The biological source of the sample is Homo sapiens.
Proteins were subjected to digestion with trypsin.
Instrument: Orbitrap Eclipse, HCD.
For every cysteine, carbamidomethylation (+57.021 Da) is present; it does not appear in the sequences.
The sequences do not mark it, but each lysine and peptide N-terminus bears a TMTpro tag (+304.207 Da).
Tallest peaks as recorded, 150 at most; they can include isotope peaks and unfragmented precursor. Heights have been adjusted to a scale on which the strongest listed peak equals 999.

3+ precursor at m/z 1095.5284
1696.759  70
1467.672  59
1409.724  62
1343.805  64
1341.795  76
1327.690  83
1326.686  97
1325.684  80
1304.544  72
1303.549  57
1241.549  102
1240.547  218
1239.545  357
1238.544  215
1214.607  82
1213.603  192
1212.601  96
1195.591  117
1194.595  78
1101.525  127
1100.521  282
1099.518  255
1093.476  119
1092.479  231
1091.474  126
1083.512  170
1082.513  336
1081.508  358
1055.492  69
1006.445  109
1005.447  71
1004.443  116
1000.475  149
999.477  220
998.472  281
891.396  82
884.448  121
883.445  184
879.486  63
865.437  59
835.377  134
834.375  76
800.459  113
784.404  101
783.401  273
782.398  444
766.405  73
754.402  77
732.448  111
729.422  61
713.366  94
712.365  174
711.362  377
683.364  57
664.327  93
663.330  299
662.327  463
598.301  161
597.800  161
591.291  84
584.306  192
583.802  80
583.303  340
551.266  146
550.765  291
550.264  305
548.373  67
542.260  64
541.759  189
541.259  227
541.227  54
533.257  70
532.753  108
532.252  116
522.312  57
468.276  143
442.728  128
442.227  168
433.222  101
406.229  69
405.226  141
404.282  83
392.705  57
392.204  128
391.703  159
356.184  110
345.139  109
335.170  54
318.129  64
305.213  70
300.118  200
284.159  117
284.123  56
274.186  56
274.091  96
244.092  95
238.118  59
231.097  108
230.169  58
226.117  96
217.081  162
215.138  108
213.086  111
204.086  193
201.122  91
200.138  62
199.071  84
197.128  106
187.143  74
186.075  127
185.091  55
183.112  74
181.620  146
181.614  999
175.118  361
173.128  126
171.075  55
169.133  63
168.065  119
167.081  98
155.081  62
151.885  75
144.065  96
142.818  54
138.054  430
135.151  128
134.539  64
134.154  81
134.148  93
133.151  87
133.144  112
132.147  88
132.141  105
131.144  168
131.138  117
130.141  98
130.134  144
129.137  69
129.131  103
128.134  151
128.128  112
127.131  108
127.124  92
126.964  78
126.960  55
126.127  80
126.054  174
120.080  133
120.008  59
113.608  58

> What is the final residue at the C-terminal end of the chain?
Arginine, symbol R.

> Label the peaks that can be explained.
120.08: immonium F, 126.13: reporter ion, 127.12: reporter ion, 127.13: reporter ion, 128.13: reporter ion, 128.13: reporter ion, 129.13: reporter ion, 129.14: reporter ion, 130.13: reporter ion, 130.14: reporter ion, 131.14: reporter ion, 131.14: reporter ion, 132.14: reporter ion, 132.15: reporter ion, 133.14: reporter ion, 133.15: reporter ion, 134.15: reporter ion, 134.15: reporter ion, 135.15: reporter ion, 175.12: y1, 244.09: int GDA, 274.19: y2, 300.12: int TDT-H2O, 305.21: whole tag, 318.13: int TDT, 345.14: int TEN, 405.23: y3, 406.23: y3 isotope, 468.28: b1, 583.30: b2, 584.31: b2 isotope, 591.29: y5, 662.33: y6, 663.33: y6 isotope, 664.33: y6 2nd isotope, 683.36: a3, 711.36: b3, 712.37: b3 isotope, 713.37: b3 2nd isotope, 754.40: a4, 782.40: b4, 783.40: b4 isotope, 784.40: b4 2nd isotope, 834.38: y8, 865.44: b5-H2O, 883.45: b5, 884.45: b5 isotope, 998.47: b6, 999.48: b6 isotope, 1000.48: b6 2nd isotope, 1004.44: y10-CH4SO, 1005.45: y10-CH4SO isotope, 1081.51: b7-H2O, 1082.51: b7-H2O isotope, 1083.51: b7-H2O 2nd isotope, 1091.47: y11-CH4SO, 1099.52: b7, 1100.52: b7 isotope, 1101.53: b7 2nd isotope, 1194.60: b8-H2O, 1212.60: b8, 1238.54: y12-CH4SO, 1325.68: b9, 1326.69: b9 isotope, 1327.69: b9 2nd isotope

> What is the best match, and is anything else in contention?
YDQATDTILTVTENIFSSM[+15.9949]GDAGEMVR [high]

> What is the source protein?
Talin-1 (TLN1, Q9Y490), residues 798 to 824.

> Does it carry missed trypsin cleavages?
It has none.

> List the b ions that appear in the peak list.
b1, b2, b3, b4, b5, b6, b7, b8 and b9.